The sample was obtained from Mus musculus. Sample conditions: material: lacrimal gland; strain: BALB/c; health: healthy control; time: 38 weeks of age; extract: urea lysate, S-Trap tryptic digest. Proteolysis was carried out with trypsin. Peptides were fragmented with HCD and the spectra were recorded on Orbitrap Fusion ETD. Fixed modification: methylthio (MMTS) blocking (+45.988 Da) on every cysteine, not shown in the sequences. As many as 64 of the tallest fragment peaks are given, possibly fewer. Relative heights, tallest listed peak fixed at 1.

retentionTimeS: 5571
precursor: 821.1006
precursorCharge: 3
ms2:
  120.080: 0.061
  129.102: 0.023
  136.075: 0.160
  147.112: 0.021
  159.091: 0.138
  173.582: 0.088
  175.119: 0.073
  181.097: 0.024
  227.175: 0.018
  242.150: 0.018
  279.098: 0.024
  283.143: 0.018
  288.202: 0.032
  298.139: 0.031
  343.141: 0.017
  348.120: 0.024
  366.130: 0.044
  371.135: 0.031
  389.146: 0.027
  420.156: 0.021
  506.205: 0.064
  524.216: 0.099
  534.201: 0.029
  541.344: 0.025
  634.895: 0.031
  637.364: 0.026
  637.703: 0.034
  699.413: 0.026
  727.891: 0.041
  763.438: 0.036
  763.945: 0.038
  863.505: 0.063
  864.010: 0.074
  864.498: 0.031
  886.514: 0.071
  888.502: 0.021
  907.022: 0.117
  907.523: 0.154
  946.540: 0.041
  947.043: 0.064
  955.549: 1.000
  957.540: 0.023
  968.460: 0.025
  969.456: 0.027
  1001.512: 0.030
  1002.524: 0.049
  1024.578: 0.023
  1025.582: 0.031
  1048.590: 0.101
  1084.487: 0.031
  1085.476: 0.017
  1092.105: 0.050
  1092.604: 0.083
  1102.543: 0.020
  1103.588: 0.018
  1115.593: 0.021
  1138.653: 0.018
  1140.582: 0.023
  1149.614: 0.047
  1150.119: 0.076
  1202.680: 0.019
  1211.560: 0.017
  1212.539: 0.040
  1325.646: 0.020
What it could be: {"YN[Deamidated]SWPSSLQELLRPTFPGVIR": "99%"}
Modified residues: deamidation on N2
Formula: C114H173N29O32
Calculated mass: 2460.2801 Da
Mass error: -0.1 ppm
Explained intensity: 74%
Bonds covered: 13 of 20
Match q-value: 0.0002
Taxon: Mus musculus
Neutral mass: 2460.280 Da
Matched peaks:
imm. F	120.080
imm. Y	136.075
imm. W	159.091
y1	175.119
internal-LL	227.175
internal-LQ	242.150
b2	279.098
y2	288.202
b3-H2O	348.120
b3	366.130
internal-N[Deamidated]SW-H2O	371.135
internal-N[Deamidated]SW	389.146
b4-H2O	534.201
y5	541.344
y11(2+)	634.895
y12(2+)	699.413
y13(2+)	763.438
y13(2+) 13C	763.945
y15(2+)	863.505
y15(2+) 13C	864.010
y8	886.514
y16(2+)	907.022
y16(2+) 13C	907.523
y17-H2O(2+)	946.540
y17-NH3(2+)	947.043
y17(2+)	955.549
y9-NH3	1025.582
y18(2+)	1048.590
y19(2+)	1092.105
y19(2+) 13C	1092.604
y20(2+)	1149.614
y20(2+) 13C	1150.119